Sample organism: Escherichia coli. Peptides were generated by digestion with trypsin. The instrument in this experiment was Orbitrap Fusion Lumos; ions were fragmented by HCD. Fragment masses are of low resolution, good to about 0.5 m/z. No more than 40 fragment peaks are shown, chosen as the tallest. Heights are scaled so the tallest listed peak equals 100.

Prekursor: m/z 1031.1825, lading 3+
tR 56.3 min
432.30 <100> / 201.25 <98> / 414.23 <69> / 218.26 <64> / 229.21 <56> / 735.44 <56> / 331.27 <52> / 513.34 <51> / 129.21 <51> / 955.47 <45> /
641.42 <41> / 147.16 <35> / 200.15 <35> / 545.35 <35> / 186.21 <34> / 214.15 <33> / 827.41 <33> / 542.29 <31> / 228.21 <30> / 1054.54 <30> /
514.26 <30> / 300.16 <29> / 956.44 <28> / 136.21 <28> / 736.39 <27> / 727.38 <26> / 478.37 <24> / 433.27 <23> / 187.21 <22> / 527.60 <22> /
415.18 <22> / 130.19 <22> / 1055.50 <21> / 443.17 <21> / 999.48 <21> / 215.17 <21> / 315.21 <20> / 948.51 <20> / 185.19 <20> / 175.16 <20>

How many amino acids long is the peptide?
A total of 28 residues.

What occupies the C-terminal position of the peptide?
It is lysine (K).

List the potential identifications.
DIANVKGEQVVNIGSQDM[+15.9949]NDNVW[+3.9949]LTLAK
Chance of being right: 0.90

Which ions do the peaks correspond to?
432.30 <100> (y4) / 201.25 <98> (a2) / 414.23 <69> (b4) / 218.26 <64> (y2) / 229.21 <56> (b2) / 735.44 <56> (y6) / 331.27 <52> (y3) / 513.34 <51> (b5) / 129.21 <51> (y1-H2O) / 955.47 <45> (b9) /
641.42 <41> (b6) / 147.16 <35> (y1) / 200.15 <35> (y2-H2O) / 545.35 <35> (y5) / 186.21 <34> (unknown) / 214.15 <33> (unknown) / 827.41 <33> (b8) / 542.29 <31> (unknown) / 228.21 <30> (unknown) / 1054.54 <30> (b10) /
514.26 <30> (unknown) / 300.16 <29> (b3) / 956.44 <28> (b9 isotope) / 136.21 <28> (unknown) / 736.39 <27> (y6 isotope) / 727.38 <26> (unknown) / 478.37 <24> (b9++) / 433.27 <23> (y4 isotope) / 187.21 <22> (unknown) / 527.60 <22> (unknown) /
415.18 <22> (b4 isotope) / 130.19 <22> (unknown) / 1055.50 <21> (b10 isotope) / 443.17 <21> (unknown) / 999.48 <21> (unknown) / 215.17 <21> (unknown) / 315.21 <20> (unknown) / 948.51 <20> (y8) / 185.19 <20> (unknown) / 175.16 <20> (unknown)

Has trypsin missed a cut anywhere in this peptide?
Missed after K6; count 1.